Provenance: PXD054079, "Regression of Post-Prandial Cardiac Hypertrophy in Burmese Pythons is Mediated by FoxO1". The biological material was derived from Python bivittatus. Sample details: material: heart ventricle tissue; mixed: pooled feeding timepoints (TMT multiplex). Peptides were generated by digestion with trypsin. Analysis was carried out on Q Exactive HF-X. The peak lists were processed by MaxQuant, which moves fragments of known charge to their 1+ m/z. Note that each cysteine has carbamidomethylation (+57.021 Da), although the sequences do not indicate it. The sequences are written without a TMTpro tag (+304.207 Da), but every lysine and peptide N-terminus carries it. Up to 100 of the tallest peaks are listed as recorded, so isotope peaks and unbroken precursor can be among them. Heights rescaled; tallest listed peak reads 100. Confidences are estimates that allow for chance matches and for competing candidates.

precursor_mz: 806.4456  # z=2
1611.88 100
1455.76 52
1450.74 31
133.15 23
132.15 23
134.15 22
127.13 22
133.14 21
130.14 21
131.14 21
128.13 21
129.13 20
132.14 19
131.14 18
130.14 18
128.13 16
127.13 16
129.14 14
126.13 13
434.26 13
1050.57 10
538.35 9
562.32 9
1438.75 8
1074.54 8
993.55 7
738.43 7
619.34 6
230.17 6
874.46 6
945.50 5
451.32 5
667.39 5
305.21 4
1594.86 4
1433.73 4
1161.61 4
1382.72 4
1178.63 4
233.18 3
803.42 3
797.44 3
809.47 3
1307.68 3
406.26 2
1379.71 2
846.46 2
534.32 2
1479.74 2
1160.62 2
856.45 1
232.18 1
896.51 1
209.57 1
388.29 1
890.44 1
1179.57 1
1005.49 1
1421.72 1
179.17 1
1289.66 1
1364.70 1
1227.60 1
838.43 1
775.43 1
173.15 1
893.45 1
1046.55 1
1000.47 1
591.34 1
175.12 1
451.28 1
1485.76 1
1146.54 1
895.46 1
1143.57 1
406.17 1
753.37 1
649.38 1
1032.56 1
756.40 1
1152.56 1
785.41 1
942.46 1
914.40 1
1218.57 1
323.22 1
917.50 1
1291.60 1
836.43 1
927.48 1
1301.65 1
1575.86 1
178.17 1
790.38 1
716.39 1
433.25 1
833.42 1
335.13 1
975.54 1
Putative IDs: {"EQGPSAAESK": "high"}
Modifications: only the fixed ones; Formula: C56[13C]14H116N14[15N]4O24; Monoisotopic mass: 1610.8761 Da; Error: +0.3 ppm; Share of listed intensity explained: 79%; Bonds covered: 9 of 9; Source protein: Unconventional myosin-XVIIIb (MYO18B, A0A9F3QTZ1); Species: Python bivittatus
Assigned peaks: 126.13 [reporter ion], 127.13 [reporter ion], 127.13 [reporter ion], 128.13 [reporter ion], 128.13 [reporter ion], 129.13 [reporter ion], 129.14 [reporter ion], 130.14 [reporter ion], 130.14 [reporter ion], 131.14 [reporter ion], 131.14 [reporter ion], 132.14 [reporter ion], 132.15 [reporter ion], 133.14 [reporter ion], 133.15 [reporter ion], 134.15 [reporter ion], 305.21 [whole tag], 406.26 [a1], 434.26 [b1], 451.32 [y1], 534.32 [a2], 538.35 [y2], 562.32 [b2], 591.34 [a3], 619.34 [b3], 649.38 [y3-H2O], 667.39 [y3], 716.39 [b4], 738.43 [y4], 775.43 [a5], 785.41 [b5-H2O], 797.44 [p-H2O++], 803.42 [b5], 809.47 [y5], 846.46 [a6], 856.45 [b6-H2O], 874.46 [b6], 896.51 [y6], 917.50 [a7], 927.48 [b7-H2O], 945.50 [b7], 975.54 [y7-H2O], 993.55 [y7], 1032.56 [y8-H2O], 1046.55 [a8], 1050.57 [y8], 1074.54 [b8], 1143.57 [b9-H2O], 1160.62 [y9-H2O], 1161.61 [y9-NH3], 1178.63 [y9], 1611.88 [p]